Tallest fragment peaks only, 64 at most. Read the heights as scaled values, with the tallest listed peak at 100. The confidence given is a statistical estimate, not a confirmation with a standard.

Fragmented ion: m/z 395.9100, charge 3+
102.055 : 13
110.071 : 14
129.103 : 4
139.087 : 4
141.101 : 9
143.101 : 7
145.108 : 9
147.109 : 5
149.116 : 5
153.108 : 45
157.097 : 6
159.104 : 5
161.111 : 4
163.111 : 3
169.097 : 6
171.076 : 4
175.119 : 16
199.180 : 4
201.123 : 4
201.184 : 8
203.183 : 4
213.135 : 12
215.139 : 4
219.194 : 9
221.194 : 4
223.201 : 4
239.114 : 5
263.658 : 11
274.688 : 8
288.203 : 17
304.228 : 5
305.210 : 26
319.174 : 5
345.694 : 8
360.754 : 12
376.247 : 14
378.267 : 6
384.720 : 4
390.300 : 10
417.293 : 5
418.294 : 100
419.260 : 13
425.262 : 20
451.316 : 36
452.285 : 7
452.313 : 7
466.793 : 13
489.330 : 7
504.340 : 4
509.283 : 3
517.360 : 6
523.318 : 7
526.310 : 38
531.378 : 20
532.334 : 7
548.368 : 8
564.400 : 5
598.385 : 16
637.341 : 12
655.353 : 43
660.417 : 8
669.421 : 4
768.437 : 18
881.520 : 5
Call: (itraq8)-LLETHLR
Reliability: 99%
Mods: an iTRAQ 8-plex tag on the N-terminus
Monoisotopic mass: 1184.7184 Da
Bond coverage: 6 of 6
From protein: Ras-related GTP-binding protein (PTTT1_LOCUS6823, A0A8J9TES4)
Position in protein: 185-191
Organism: Phaeodactylum tricornutum
Order taken from the database: none
Fragment matches:
m/z 102.055: immonium E
m/z 110.071: immonium H
m/z 175.119: y1
m/z 213.135: y3^2
m/z 239.114: int(TH)
m/z 263.658: y4^2
m/z 288.203: y2
m/z 305.210: whole tag
m/z 319.174: y5-18^2
m/z 384.720: y6^2
m/z 390.300: a1
m/z 418.294: b1
m/z 425.262: y3
m/z 509.283: y4-17
m/z 526.310: y4
m/z 531.378: b2
m/z 637.341: y5-18
m/z 655.353: y5
m/z 660.417: b3
m/z 768.437: y6

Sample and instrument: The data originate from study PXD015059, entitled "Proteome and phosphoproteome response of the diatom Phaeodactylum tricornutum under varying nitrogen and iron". The sample was prepared from Phaeodactylum tricornutum. Experimental condition: material: cells. Protein digestion was performed with trypsin. Spectrometer: LTQ Orbitrap Velos.